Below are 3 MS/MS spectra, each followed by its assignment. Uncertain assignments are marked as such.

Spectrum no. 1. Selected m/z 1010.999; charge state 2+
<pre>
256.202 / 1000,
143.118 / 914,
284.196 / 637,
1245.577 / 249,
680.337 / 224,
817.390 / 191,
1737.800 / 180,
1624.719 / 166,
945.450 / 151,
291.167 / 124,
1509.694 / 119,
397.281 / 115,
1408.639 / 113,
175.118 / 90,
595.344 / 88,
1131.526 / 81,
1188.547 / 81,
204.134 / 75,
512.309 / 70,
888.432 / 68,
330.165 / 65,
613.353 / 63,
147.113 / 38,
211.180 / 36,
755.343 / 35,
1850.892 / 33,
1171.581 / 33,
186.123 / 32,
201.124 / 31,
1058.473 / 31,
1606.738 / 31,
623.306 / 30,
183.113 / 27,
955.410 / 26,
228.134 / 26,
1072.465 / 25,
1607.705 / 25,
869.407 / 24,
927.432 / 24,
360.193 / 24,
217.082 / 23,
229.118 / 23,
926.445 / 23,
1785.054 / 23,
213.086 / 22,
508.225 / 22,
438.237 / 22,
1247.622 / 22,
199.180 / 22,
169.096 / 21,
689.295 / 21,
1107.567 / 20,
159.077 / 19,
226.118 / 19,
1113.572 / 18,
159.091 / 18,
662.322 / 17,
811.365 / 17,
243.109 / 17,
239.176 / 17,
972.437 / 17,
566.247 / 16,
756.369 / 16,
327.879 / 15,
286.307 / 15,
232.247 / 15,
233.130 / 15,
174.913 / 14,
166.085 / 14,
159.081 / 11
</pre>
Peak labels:
147.113,y1 +K
204.134,y2 +G
291.167,y3 +S
438.237,y4 +F
623.306,y7 +GGA
680.337,y8 +G
817.390,y9 +H
888.432,y10 +A
945.450,y11 +G
1131.526,y12 +W
1188.547,y13 +G
1245.577,y14 +G
1408.639,y15 +Y
1509.694,y16 +T
755.343,y16^2
1624.719,y17 +D
1737.800,y18 +I
869.407,y18^2
1850.892,y19 +I
284.196,b2 +(+57.02)-II
397.281,b3 +I
512.309,b4 +D
613.353,b5 +T
186.123,y2-H2O
662.322,y8-H2O
927.432,y11-H2O
1607.705,y17-NH3
595.344,b5-H2O
143.118,a1
256.202,a2
201.124,internal-ID-CO
217.082,internal-DT
229.118,internal-ID
243.109,internal-GGGA
330.165,internal-IDT
159.091,imm W
Candidate: (+57.02)-IIIDTYGGWGAHGGGAFSGK (more likely than not, 80%)

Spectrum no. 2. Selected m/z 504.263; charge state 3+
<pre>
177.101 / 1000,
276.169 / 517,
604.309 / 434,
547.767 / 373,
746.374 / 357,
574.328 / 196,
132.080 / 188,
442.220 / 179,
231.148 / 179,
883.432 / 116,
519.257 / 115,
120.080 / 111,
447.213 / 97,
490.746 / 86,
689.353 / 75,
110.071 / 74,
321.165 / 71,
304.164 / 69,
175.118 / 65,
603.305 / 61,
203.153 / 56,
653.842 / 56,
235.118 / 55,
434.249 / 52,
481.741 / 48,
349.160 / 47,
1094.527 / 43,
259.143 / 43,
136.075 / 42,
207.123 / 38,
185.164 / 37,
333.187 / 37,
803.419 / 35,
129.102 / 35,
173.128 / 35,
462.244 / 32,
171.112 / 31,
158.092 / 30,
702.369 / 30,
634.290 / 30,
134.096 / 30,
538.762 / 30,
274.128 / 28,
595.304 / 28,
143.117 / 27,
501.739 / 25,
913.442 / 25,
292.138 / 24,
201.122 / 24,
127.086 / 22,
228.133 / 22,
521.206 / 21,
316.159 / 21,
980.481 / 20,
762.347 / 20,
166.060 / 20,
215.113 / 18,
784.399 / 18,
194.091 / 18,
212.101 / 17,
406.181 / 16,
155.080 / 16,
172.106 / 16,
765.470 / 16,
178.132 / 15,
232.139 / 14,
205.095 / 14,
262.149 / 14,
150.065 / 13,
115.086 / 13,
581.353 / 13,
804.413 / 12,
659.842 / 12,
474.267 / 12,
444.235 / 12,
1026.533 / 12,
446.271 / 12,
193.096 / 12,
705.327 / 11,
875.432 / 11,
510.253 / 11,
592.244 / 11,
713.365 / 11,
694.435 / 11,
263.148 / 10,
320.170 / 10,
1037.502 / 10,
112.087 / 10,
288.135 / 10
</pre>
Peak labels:
175.118,y1 +R
232.139,y2 +G
333.187,y3 +T
446.271,y4 +L
574.328,y6 +AG
689.353,y7 +D
746.374,y8 +G
883.432,y9 +H
442.220,y9^2
980.481,y10 +P
490.746,y10^2
1037.502,y11 +G
519.257,y11^2
1094.527,y12 +G
547.767,y12^2
604.309,y13^2 +I
653.842,y14^2 +V
205.095,b1 +(+57.02)-F
304.164,b2 +V
474.267,b4 +IG
158.092,y1-NH3
215.113,y2-NH3
316.159,y3-NH3
481.741,y10-H2O^2
510.253,y11-H2O^2
538.762,y12-H2O^2
595.304,y13-H2O^2
804.413,b8-H2O
177.101,a1
276.169,a2
127.086,internal-GP-CO
143.117,internal-IG-CO
155.080,internal-GP
171.112,internal-IG
207.123,internal-PH-CO
212.101,internal-GGP
228.133,internal-IGG
235.118,internal-PH
292.138,internal-GPH
349.160,internal-GGPH
110.071,imm H
112.087,imm R-NH3
120.080,imm F
Candidate: (+57.02)-FVIGGPHGDAGLTGR (highly likely, 85%)

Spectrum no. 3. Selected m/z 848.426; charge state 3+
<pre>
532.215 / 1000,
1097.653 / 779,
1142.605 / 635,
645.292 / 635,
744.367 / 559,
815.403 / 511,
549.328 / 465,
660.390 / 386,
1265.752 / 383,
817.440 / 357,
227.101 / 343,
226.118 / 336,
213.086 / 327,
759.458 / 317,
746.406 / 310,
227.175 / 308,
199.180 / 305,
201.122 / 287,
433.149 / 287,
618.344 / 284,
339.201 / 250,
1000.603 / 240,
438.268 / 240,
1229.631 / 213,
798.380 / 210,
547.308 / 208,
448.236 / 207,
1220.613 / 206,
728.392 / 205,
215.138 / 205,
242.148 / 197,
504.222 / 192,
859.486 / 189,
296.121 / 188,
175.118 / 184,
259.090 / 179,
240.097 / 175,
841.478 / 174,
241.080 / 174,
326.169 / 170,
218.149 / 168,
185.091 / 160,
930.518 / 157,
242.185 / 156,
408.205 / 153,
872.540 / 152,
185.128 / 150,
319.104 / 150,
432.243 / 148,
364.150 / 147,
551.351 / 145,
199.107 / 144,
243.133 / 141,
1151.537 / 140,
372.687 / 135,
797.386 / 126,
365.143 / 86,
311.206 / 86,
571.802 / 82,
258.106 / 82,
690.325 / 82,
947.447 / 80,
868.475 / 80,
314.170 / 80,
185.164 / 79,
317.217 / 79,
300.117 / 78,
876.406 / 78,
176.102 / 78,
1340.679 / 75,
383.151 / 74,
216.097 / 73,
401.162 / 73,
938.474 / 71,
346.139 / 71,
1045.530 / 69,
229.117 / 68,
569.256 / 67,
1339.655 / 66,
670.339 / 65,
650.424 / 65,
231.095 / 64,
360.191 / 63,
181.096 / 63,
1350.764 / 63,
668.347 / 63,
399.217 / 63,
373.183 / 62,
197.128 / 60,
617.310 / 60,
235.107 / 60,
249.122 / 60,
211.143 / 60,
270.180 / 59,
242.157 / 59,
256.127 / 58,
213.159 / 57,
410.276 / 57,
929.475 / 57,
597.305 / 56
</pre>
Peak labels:
317.217,y3 +AVK
432.243,y4 +D
618.344,y6 +SV
746.406,y7 +Q
817.440,y8 +A
930.518,y9 +I
1142.605,y11 +PD
571.802,y11^2
1229.631,y12 +S
319.104,b2 +(+57.02)-TC(+57.02)
433.149,b3 +N
532.215,b4 +V
645.292,b5 +I
744.367,b6 +V
815.403,b7 +A
728.392,y7-H2O
1340.679,y13-NH3
670.339,y13-H2O^2
797.386,b7-H2O
798.380,b7-NH3
504.222,a4
300.117,internal-SPD
314.170,internal-AIE
326.169,internal-PDI
Candidate: (+57.02)-TC(+57.02)NVIVAIEEQSPDIAQSVDAVK (highly likely, 90%)

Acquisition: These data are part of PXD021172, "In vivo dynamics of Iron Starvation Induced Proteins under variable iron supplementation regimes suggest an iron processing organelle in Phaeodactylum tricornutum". The sample under study is from Phaeodactylum tricornutum. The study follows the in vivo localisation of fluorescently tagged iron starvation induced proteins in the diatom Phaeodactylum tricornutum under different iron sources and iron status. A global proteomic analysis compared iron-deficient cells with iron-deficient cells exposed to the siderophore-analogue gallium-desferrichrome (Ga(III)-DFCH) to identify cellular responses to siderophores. Recorded for this sample: material: cells. Proteolysis: trypsin. Mass spectrometer: Q Exactive Plus.